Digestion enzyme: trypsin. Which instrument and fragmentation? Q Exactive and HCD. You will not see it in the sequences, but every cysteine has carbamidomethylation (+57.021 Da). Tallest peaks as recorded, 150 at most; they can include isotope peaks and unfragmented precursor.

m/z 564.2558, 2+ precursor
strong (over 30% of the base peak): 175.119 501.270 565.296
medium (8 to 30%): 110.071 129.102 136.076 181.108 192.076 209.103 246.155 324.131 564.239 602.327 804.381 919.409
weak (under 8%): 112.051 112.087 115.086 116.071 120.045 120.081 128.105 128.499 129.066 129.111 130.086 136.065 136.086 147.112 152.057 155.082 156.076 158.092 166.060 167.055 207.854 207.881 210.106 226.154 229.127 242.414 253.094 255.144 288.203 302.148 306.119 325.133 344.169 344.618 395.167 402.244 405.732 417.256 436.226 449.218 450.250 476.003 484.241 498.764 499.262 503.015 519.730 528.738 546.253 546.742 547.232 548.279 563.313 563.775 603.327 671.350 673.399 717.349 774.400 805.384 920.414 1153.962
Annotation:
175.119	y1
288.203	y2
402.244	y3
602.327	y5
717.349	y6
804.381	y7
919.409	y8
528.738	y9++
209.103	b2
324.131	b3
158.092	y1-NH3
519.730	y9-H2O++
306.119	b3-H2O
181.108	a2
110.071	immonium H
112.087	immonium R-NH3
210.106	b2 13C
325.133	b3 13C
603.327	y5 13C
805.384	y7 13C
920.414	y8 13C
Plausible peptides:
1. AHDSN(deam)AENLR | near certain
Chemical formula: C44H70N16O19 | Precursor mass error: -2.9 ppm | Explained intensity: 33% | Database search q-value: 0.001